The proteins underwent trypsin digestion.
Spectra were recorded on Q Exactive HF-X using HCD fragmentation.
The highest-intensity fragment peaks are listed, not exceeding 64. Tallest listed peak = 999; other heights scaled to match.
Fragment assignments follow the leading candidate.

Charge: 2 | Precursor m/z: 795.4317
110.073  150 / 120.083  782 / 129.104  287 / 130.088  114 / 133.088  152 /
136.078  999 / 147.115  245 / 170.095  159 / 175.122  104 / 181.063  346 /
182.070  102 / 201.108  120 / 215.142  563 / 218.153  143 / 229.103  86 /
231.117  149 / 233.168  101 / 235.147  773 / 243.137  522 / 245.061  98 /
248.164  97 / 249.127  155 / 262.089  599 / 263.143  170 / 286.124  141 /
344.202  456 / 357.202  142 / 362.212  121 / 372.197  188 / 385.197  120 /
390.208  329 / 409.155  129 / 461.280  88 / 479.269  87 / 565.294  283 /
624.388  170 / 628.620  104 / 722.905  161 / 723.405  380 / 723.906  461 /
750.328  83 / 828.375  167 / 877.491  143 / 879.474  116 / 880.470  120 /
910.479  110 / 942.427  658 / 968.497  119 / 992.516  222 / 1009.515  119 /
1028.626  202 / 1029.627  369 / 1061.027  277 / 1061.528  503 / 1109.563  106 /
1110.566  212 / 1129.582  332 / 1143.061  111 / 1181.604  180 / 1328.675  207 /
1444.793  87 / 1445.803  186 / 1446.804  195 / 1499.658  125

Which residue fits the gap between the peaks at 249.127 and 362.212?
The interval measures 113.085 and matches leucine or isoleucine (L/I), residue mass 113.084.

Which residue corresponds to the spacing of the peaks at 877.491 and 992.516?
The peaks are 115.025 apart, matching asparagine (N) with deamidation with residue mass 115.027.

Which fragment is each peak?
ion	m/z
y1 +K	147.12
y2 +A	218.15
y4 +NF	479.27
y8	877.49
y9 +N(deam)	992.52
y10 +H	1129.58
y10++	565.29
b2 +FT	249.13
b3 +L	362.21
b4 +V	461.28
y1-H2O	129.10
y1-NH3	130.09
b2-H2O	231.12
b3-H2O	344.20
H immonium	110.07
F immonium	120.08

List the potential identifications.
* FTLVHN(deam)GVIENFAK (confident, 99%)

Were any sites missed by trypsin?
None were missed.

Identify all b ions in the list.
b2, b3 and b4.